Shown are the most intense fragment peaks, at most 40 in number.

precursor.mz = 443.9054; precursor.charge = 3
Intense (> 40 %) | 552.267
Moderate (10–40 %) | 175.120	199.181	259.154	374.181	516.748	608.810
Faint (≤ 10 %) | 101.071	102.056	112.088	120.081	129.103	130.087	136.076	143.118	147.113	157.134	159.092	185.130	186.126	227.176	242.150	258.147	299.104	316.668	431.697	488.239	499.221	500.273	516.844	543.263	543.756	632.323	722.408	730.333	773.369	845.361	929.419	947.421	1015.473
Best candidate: LLAGLDDDWRR
Match confidence: 99%
Alternatives: -
Modifications: none | Formula: C58H92N18O18 | Intensity explained: 82% | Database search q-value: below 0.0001 | Protein: Heptosyltransferase family protein (DVU_0411, Q72F07) | Stretches of unproven order: W9-R10
Marked peaks: imm(R-17) = 112.088 | int LA-28 = 157.134 | imm(W) = 159.092 | y1 = 175.120 | int LA = 185.130 | a2 = 199.181 | b2 = 227.176 | int LAG = 242.150 | y3^2 = 259.154 | y4^2 = 316.668 | y5^2 = 374.181 | y6^2 = 431.697 | y7^2 = 488.239 | y3-17 = 500.273 | y8^2 = 516.748 | y9-18^2 = 543.263 | y9-17^2 = 543.756 | y9^2 = 552.267 | y10^2 = 608.810 | y4 = 632.323 | y5-17 = 730.333 | y6-17 = 845.361

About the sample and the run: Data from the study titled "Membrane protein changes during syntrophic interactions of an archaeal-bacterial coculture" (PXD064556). Organisms in this study: Nitratidesulfovibrio vulgaris str. Hildenborough and Methanococcus maripaludis S2. Digestion of the proteins employed trypsin. For these measurements the instrument was Orbitrap Exploris 480 and fragmentation was done by HCD.